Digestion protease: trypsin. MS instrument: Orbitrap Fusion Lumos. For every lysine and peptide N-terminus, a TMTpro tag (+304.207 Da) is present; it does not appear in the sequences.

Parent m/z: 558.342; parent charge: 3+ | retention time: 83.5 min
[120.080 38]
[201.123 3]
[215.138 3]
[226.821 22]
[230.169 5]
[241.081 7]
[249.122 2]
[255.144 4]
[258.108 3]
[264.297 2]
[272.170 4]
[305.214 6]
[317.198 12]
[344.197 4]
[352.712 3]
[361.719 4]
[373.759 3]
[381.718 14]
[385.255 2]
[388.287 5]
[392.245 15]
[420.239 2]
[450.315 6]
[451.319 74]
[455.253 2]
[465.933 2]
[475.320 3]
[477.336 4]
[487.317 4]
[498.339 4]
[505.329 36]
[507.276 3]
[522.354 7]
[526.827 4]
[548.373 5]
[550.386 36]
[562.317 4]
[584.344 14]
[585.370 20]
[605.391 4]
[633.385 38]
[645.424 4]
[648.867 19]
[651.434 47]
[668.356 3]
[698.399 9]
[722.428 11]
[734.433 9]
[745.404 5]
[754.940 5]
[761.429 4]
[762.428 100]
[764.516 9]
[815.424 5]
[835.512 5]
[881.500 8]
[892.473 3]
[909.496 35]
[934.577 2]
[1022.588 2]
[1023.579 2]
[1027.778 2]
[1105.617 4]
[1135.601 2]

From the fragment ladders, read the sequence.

Precursor (3+) at m/z 558.342: neutral mass 1672.004 Da.

The y ions, taken from the C-terminus, build up from water plus a proton (19.018):
y1 451.319: +432.301 = K(+304.21)
y2 550.386: +99.067 = V
y3 651.434: +101.048 = T
y4 764.516: +113.082 = L/I
Final y -> MH+: 908.50 = an unresolved gap

The b series is read from the N-terminus and starts from a proton (1.007):
b1 392.245: +391.238 = S with the terminal +304.21
b2 505.329: +113.084 = L/I
b3 633.385: +128.056 = Q
b4 762.428: +129.043 = E
b5 909.496: +147.068 = F
b6 1022.588: +113.092 = L/I
End of the b ladder to MH+ - H2O: 632.41 = an unresolved gap

So the match is SLQEFLTVK, and its mass works out to 1672.006 Da. These steps cannot tell L from I.

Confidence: very high, 99%
Annotation:
  762.43 b(4)
  451.32 y(1)
  651.43 y(3)
  120.08 Imm-F
  633.39 b(3)
  550.39 y(2)
  505.33 b(2)
  909.50 b(5)
  392.25 b(1)
  734.43 a(4)
  764.52 y(4)
  881.50 a(5)
  305.21 whole tag
  745.40 b(4)-NH3
  487.32 b(2)-H2O
  605.39 a(3)
  1105.62 b(7)-H2O
  477.34 a(2)
  215.14 internal LT
  201.12 internal TV
  892.47 b(5)-NH3
  373.76 y(4)-H2O++
  258.11 internal QE
  1022.59 b(6)